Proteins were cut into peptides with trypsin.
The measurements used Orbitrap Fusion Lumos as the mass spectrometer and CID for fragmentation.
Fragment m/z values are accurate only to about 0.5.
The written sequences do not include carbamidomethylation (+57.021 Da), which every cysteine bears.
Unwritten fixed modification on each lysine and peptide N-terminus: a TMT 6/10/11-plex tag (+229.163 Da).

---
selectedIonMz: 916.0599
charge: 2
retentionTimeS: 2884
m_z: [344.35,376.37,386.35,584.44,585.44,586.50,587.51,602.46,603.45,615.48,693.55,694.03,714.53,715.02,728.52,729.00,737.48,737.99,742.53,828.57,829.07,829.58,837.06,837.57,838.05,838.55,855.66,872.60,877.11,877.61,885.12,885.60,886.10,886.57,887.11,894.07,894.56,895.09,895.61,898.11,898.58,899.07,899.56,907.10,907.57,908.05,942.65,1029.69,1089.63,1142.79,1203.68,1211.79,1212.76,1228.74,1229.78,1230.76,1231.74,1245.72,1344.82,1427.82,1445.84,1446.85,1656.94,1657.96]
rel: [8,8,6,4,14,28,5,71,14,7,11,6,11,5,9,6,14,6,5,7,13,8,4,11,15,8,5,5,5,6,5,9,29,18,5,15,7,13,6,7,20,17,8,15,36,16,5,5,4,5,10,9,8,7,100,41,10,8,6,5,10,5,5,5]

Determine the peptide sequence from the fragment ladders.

Given a precursor m/z of 916.0599 and a charge of 2+, the neutral mass equals 1830.105 Da.

y fragments, read from the C-terminus, starting with one water and one proton (19.018):
y1 376.37: +357.35 = K(+229.16)
y3 586.50: +210.13 = possibly L/I + P
y4 742.53: +156.03 = R
y5 855.66: +113.13 = L/I
y6 942.65: +86.99 = S
y7 1029.69: +87.04 = S
y8 1142.79: +113.10 = L/I
y9 1229.78: +86.99 = S
y10 1344.82: +115.04 = D
y11 1445.84: +101.02 = T
Mass difference, last y ion to MH+: 385.27 = R with the terminal +229.16

We read the b series from the N-terminus, starting from a proton (1.007):
b1 386.35: +385.34 = R with the terminal +229.16
b3 602.46: +216.11 = possibly D + T, or E + S
b? 1089.63: +487.17 = a gap (residues unknown)
b? 1245.72: +156.09 = R
The last b ion falls 567.38 short of MH+ minus water, which corresponds to a gap (residues unknown)

These steps get as far as RTDSLSSLR(210.13 Da)K, leaving the gaps open. L stands for leucine or isoleucine, which have the same mass.

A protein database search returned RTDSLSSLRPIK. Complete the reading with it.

210.13 = PI (calculated 210.137)
The peptide's calculated mass is 1830.109 Da.

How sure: 99%
Fragment assignments:
y1: 376.37
y3: 586.50
y4: 742.53
y5: 855.66
y6: 942.65
y7: 1029.69
y8: 1142.79
y9: 1229.78
y9 2+: 615.48
y10: 1344.82
y11: 1445.84
b1: 386.35
b3: 602.46
b8: 1089.63
b9: 1245.72
b11 2+: 728.52
y5-H2O: 837.57
y9-H2O: 1211.79
y11-H2O 2+: 714.53
b3-H2O: 584.44
b3-NH3: 585.44
b6-NH3: 872.60
b9-NH3: 1228.74
prec-H2O 2+: 907.10
y3 isotope: 587.51
b3 isotope: 603.45
y9 isotope: 1230.76
y11 isotope: 1446.85